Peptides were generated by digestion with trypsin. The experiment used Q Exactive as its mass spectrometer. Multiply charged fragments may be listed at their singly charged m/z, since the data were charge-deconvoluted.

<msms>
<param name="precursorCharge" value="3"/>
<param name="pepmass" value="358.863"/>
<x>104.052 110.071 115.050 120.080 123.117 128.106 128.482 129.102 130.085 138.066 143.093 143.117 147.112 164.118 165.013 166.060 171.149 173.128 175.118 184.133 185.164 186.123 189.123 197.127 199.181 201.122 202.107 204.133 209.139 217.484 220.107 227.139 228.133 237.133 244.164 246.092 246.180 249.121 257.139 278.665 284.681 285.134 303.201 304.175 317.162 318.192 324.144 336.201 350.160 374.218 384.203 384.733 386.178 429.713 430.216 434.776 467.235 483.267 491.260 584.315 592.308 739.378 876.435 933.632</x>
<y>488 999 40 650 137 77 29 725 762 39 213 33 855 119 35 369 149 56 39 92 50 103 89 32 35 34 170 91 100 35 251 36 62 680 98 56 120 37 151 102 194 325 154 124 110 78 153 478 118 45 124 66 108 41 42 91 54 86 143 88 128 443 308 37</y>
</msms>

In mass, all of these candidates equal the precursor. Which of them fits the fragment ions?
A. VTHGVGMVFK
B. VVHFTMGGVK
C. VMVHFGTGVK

B

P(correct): 99%
Peak identities: 110.071 [Imm-H], 147.112 [y1], 130.085 [y1-NH3], 129.102 [y1-H2O], 237.133 [VH internal], 120.080 [Imm-F], 104.052 [Imm-M], 336.201 [b3], 739.378 [y7], 285.134 [HF internal], 876.435 [y8], 303.201 [y3], 257.139 [HF-CO internal], 171.149 [a2], 491.260 [y5], 592.308 [y6], 384.203 [VHF internal], 246.180 [y2], 386.178 [HFT internal], 209.139 [VH-CO internal], 584.315 [b5], 483.267 [b4], 318.192 [b3-H2O], 430.216 [y8-H2O 2+ M+1], 429.713 [y8-H2O 2+], 115.050 [GG internal], 249.121 [FT internal]